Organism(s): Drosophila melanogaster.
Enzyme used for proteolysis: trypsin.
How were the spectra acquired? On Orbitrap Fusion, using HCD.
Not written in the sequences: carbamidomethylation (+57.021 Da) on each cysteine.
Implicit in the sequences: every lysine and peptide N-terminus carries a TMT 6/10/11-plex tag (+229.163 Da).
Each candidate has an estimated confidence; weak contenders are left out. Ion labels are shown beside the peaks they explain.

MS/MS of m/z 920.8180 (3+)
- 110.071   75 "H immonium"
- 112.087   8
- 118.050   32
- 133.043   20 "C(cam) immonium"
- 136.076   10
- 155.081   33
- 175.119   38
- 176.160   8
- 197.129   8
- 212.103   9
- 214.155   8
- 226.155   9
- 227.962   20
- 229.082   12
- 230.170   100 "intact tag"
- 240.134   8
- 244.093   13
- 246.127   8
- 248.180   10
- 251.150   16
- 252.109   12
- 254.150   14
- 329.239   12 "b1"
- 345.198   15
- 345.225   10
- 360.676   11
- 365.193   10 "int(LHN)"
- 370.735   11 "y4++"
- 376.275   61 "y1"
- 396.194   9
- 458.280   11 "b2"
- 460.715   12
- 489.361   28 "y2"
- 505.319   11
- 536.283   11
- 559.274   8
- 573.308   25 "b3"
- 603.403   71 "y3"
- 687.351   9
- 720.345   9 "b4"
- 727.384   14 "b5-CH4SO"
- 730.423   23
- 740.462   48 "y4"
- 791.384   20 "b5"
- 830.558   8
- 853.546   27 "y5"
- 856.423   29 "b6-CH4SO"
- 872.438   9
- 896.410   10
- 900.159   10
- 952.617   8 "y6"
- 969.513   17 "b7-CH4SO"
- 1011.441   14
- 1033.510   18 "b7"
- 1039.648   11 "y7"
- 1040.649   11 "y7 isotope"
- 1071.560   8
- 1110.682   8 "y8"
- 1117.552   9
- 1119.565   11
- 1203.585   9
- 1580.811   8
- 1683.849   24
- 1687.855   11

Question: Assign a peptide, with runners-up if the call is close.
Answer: VEDM(ox)AELTCLNEASVLHNIK
Posterior probability: 99%